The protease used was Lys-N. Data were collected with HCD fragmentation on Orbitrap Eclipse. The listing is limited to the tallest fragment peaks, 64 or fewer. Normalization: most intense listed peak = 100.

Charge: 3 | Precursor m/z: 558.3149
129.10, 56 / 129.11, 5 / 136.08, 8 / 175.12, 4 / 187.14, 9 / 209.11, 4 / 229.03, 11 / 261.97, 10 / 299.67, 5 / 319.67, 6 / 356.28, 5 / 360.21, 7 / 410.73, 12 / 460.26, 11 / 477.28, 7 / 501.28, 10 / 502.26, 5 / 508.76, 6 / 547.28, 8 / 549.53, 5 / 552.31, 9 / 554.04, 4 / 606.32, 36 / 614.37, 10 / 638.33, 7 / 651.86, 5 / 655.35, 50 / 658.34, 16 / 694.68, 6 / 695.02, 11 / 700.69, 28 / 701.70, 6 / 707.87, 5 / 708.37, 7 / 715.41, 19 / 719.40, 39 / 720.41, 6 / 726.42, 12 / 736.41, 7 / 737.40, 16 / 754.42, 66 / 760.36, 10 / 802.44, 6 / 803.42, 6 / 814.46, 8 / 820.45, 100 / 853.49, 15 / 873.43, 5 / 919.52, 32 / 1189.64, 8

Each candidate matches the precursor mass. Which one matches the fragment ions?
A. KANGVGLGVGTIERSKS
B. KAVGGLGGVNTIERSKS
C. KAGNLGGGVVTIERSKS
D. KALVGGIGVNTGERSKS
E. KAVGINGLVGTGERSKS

C fits best. b and y ions matched in the spectrum: 10 for A, 9 for B, 16 for C, 4 for D and 4 for E.

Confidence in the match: secure, 99%
Explained peaks: 129.11 (immonium R); 299.67 (b7^2); 360.21 (y6^2); 410.73 (y7^2); 460.26 (y8^2); 477.28 (y4); 501.28 (y9-NH3^2); 552.31 (precursor-H2O^3); 606.32 (y5); 638.33 (b8-NH3); 651.86 (y13^2); 655.35 (b8); 719.40 (y6); 720.41 (b15^2); 726.42 (a9); 736.41 (b9-H2O); 737.40 (y15^2); 754.42 (b9); 802.44 (y7-H2O); 803.42 (y7-NH3); 820.45 (y7); 853.49 (b10); 919.52 (y8); 1189.64 (y12)